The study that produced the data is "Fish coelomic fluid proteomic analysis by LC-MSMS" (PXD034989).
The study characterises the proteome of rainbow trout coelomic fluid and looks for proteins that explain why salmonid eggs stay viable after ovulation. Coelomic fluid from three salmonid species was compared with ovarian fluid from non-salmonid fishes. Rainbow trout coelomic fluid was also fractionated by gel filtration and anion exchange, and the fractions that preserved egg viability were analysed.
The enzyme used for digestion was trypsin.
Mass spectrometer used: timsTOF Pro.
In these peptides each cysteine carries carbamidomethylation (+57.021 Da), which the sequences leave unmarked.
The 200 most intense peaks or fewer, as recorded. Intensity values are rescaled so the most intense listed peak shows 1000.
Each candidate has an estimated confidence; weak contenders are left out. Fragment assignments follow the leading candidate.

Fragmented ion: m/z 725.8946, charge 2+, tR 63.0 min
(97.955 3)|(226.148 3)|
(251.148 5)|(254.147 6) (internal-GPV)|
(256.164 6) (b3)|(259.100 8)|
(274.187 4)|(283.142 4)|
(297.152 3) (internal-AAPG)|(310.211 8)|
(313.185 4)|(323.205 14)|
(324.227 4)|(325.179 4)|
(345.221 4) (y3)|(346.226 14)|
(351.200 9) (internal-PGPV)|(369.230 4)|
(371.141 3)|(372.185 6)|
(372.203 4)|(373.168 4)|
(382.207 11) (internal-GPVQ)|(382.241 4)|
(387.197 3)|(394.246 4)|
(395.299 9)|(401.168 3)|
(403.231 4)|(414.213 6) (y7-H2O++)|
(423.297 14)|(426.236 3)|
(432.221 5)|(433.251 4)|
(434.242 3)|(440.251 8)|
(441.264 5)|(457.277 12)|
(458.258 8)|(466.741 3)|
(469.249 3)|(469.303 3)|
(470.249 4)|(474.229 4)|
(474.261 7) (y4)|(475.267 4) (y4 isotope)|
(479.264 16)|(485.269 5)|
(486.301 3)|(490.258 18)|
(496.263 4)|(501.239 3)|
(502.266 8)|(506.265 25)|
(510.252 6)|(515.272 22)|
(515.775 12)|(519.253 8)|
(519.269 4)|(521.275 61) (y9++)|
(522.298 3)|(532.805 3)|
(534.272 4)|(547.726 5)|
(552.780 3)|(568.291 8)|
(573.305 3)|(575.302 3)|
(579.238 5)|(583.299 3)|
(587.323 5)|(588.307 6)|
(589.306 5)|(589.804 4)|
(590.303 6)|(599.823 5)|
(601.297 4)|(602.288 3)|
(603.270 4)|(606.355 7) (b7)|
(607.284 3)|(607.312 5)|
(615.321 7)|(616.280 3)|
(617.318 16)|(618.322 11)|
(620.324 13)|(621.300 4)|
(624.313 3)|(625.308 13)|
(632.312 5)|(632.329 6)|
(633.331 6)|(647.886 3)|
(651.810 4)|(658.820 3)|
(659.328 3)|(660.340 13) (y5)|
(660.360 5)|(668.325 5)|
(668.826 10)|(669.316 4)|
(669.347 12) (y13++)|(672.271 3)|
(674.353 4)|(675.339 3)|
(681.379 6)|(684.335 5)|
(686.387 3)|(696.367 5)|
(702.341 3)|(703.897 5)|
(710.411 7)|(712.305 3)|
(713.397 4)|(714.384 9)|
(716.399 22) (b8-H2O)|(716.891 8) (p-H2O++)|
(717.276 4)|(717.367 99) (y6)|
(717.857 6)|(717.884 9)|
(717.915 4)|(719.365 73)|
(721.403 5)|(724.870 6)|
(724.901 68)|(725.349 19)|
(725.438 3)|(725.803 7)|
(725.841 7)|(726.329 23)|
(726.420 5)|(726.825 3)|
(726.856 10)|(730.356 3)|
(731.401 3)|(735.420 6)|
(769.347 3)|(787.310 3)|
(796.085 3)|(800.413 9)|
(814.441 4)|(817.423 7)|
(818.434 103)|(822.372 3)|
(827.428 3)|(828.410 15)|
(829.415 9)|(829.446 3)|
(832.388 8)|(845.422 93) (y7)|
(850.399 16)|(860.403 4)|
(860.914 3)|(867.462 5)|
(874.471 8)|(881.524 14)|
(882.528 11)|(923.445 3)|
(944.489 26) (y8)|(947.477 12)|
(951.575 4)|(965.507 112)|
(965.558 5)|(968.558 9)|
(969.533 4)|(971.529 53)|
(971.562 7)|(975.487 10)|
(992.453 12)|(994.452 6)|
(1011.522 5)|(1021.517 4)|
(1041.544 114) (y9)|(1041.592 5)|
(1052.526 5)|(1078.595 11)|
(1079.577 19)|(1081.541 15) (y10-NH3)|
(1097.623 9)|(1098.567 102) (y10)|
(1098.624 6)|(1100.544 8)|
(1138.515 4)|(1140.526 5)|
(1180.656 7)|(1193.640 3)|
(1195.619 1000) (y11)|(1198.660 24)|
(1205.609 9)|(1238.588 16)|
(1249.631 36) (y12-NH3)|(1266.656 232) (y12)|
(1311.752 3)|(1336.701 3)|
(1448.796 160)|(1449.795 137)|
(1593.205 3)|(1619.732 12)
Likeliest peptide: LAAPGPVQGWEGIR
Match probability: 99%
PTMs: none
Chemical formula: C66H103N19O18
Calculated mass: 1449.7728 Da
Matched intensity: 51%
Bonds covered: 11 of 13
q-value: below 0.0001
Stretches of unproven order: G12-R14
Probably mixed in: LSGNLFVTQSLDR, 2+, precursor 725.39. Ions: 372.185 b4, 403.231 y3, 485.269 b5, 490.258 y4, 618.322 y5, 719.365 y6, 731.401 b7, 818.434 y7, 965.507 y8